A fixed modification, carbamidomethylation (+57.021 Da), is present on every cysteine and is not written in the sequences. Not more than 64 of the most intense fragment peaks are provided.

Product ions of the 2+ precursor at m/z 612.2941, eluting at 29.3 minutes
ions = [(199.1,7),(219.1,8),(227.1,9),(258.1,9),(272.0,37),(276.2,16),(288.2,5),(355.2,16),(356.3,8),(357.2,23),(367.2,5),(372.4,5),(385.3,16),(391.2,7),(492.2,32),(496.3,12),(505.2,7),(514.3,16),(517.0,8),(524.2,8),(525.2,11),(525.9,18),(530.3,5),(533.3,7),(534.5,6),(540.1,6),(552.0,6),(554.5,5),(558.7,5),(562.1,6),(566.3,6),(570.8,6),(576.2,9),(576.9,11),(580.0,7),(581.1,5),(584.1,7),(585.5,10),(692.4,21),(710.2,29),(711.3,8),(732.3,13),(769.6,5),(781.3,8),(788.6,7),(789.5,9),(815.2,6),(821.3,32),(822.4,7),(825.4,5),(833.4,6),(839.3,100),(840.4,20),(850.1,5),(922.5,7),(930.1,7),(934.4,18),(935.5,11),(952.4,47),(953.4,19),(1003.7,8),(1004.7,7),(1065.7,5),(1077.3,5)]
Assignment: TGLIEW(diox)TDEK, probability 0.90
Modifications: dioxidation on W6 | Theoretical neutral mass: 1222.5717 Da | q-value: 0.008 | Precursor neutral mass: 1222.574 Da | Residues the ladder does not order: T1-G2, E9-K10
What each peak is: 839.3: y6, 952.4: y7, 272.0: b3, 492.2: y4, 821.3: y6-18, 710.2: y5, 357.2: a4, 692.4: y5-18, 840.4: y6 M+1, 953.4: y7 M+1, 934.4: y7-18, 385.3: b4, 276.2: y2, 514.3: b5, 732.3: b6, 496.3: b5-18, 935.5: y7-18 M+1, 258.1: y2-18, 711.3: y5 M+1, 391.2: y3, 533.3: y8^2, 833.4: b7, 367.2: b4-18

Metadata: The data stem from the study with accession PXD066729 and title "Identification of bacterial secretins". Sample details: organism: Microcoleus autumnalis (Phormidium autumnale); material: cell envelope. The digest was prepared with trypsin. Mass spectrometer LTQ Orbitrap Elite, fragmentation CID. Fragment tolerance: 0.5 m/z.